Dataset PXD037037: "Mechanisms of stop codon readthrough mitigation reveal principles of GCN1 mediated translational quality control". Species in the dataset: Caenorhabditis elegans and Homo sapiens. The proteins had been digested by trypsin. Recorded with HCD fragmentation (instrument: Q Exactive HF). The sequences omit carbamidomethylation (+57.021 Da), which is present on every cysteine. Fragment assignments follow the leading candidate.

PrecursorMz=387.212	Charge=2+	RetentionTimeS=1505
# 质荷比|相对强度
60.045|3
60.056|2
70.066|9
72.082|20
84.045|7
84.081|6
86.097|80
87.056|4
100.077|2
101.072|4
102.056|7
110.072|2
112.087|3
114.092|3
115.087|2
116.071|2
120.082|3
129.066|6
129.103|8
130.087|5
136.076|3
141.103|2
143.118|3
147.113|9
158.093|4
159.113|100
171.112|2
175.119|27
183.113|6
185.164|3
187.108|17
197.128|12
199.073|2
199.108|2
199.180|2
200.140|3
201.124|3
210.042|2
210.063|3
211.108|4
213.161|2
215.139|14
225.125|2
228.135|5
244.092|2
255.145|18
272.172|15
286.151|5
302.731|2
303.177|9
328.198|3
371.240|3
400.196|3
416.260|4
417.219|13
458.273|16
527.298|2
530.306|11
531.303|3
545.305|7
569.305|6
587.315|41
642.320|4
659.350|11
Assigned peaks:
* 175.119 = y1+
* 272.172 = y2+
* 371.240 = y3+
* 458.273 = y4+
* 587.315 = y5+
* 187.108 = b2+
* 158.093 = y1-NH3+
* 255.145 = y2-NH3+
* 569.305 = y5-H2O+
* 60.045 = a1+
* 159.113 = a2+
* 197.128 = VP internal
* 70.066 = imm(P)
* 72.082 = imm(V)
* 84.045 = imm(E-H2O)
* 102.056 = imm(E)
* 112.087 = imm(R-NH3)
Sequence: SVESVPR
Probability: 98%
Mods: none
Monoisotopic mass: 772.4079 Da
Intensity explained: 52%
Bond coverage: 5 of 6
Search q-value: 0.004
Organism: Caenorhabditis elegans
Precursor neutral mass: 772.409 Da